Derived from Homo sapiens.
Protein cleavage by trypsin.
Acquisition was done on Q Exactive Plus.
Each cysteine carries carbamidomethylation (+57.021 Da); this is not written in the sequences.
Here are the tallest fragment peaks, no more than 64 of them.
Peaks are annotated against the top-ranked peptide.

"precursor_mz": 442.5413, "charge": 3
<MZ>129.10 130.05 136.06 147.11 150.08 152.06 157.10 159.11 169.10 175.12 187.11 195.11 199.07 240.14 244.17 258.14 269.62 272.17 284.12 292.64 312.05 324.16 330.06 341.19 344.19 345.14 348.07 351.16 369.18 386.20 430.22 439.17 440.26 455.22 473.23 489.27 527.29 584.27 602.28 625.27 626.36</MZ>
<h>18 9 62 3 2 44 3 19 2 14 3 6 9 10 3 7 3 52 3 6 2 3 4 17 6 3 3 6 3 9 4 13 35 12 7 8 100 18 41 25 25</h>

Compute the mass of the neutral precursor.
By the relation M = (m/z − 1.00728) × 3, M is 1324.602 Da.

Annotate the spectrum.
527.29 is y5-H3PO4 | 272.17 is y2 | 602.28 is b5 | 440.26 is y4-H3PO4 | 625.27 is y5 | 626.36 is y6-H3PO4 | 159.11 is VS-CO internal | 584.27 is b5-H2O | 341.19 is y3-H3PO4 | 175.12 is y1 | 439.17 is y3 | 455.22 is b4-H2O | 240.14 is b2-H2O | 386.20 is b3 | 473.23 is b4 | 258.14 is b2 | 292.64 is b5-H2O^2 | 369.18 is b3-NH3 | 345.14 is EQS internal | 187.11 is VS internal | 269.62 is y4^2 | 169.10 is VS-H2O internal

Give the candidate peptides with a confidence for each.
KEQSEVSVS[Phospho]PR - 99%